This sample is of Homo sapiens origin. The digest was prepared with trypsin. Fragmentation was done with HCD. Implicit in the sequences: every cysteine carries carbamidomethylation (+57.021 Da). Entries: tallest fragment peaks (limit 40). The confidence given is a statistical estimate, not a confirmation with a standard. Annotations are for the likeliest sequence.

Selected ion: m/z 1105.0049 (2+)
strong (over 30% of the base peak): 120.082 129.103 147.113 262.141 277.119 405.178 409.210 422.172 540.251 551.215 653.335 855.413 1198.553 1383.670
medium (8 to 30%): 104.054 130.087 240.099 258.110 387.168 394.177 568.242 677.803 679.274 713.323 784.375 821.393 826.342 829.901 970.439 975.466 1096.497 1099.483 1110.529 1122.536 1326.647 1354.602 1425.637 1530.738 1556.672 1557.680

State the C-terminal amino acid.
K = lysine.

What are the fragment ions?
104.054 [M immonium], 120.082 [F immonium], 129.103 [y1-H2O], 130.087 [y1-NH3], 147.113 [y1], 240.099 [EQ-H2O internal], 258.110 [EQ internal], 262.141 [y2], 277.119 [FE internal], 387.168 [FEQ-H2O internal], 394.177 [a3], 405.178 [FEQ internal], 409.210 [y3], 422.172 [b3], 540.251 [y4], 551.215 [b4], 568.242 [YFEQ internal], 653.335 [y5], 677.803 [b11^2], 679.274 [b5], 713.323 [b12^2], 784.375 [y6], 821.393 [y14-NH3^2], 826.342 [b6], 829.901 [y14^2], 855.413 [y7], 970.439 [y8], 1096.497 [parent-NH3^2], 1099.483 [y9], 1110.529 [b9], 1198.553 [y10], 1326.647 [y11], 1354.602 [b11], 1383.670 [y12], 1425.637 [b12], 1530.738 [y13], 1556.672 [b13], 1557.680 [b13+i]

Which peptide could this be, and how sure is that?
(pyro)-QYFEQFGKVEDAMLMFDK
Confidence: 99%
Alternatives: nothing close